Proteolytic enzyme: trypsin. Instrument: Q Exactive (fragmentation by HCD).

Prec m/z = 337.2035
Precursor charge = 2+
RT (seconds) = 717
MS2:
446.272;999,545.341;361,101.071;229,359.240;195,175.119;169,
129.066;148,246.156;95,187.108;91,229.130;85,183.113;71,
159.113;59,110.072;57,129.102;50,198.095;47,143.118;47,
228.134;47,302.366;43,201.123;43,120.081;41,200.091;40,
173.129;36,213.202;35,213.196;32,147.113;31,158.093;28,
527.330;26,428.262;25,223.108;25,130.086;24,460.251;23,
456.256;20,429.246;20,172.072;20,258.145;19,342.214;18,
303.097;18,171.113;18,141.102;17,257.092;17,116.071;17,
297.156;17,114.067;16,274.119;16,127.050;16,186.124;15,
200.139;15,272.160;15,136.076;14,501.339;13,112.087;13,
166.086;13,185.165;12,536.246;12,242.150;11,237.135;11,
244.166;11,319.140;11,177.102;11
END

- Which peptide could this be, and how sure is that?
  GAVSIAR
ID confidence: 99%

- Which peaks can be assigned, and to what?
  [(175.119, "y1"), (246.156, "y2"), (359.240, "y3"), (446.272, "y4"), (545.341, "y5"), (129.066, "b2"), (228.134, "b3"), (158.093, "y1-NH3"), (229.130, "y2-NH3"), (342.214, "y3-NH3"), (428.262, "y4-H2O"), (429.246, "y4-NH3"), (527.330, "y5-H2O"), (297.156, "b4-H2O"), (101.071, "a2"), (200.139, "a3"), (143.118, "internal-AV-CO"), (159.113, "internal-VS-CO"), (171.113, "internal-AV"), (173.129, "internal-SI-CO"), (183.113, "internal-SI-H2O"), (187.108, "internal-VS"), (201.123, "internal-SI"), (258.145, "internal-AVS"), (272.160, "internal-SIA"), (112.087, "R-NH3 immonium")]

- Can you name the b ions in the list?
  b2 and b3.

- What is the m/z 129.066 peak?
  m/z 129.066 is labelled b2, which refers to the first 2 residues (GA), charge 1+.

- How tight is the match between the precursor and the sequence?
  The theoretical m/z is 337.2032, which gives an error of +0.9 ppm.